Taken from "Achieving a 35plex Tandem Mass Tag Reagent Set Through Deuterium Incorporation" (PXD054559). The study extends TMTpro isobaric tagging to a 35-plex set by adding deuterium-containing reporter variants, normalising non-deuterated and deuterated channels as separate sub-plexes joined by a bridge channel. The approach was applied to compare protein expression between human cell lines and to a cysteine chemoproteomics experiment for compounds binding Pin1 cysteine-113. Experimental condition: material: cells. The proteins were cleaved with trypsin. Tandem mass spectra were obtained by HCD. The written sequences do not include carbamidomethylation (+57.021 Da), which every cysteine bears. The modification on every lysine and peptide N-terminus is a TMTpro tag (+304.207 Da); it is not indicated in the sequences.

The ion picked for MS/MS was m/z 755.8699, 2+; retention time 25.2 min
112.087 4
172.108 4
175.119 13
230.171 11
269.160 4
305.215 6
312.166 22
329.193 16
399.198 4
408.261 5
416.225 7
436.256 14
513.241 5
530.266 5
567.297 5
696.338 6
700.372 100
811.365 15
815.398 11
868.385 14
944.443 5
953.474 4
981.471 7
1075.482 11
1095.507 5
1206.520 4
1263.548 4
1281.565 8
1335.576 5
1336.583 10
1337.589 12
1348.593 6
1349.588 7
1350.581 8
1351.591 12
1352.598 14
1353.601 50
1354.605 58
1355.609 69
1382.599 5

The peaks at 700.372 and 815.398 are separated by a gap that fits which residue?
With a residue mass of 115.027, aspartate (D) matches the gap of 115.026.

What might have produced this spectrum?
MMEDGINSPGR (almost certain, 99%)

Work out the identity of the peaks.
175.119  y1
329.193  y3
416.225  y4
530.266  y5
700.372  y7
815.398  y8
944.443  y9
1075.482  y10
436.256  b1
567.297  b2
696.338  b3
811.365  b4
868.385  b5
981.471  b6
1095.507  b7
312.166  y3-NH3
399.198  y4-NH3
513.241  y5-NH3
408.261  a1
953.474  a6
112.087  imm R-NH3
305.215  tag ion

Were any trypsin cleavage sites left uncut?
None present.

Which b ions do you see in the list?
b1, b2, b3, b4, b5, b6 and b7.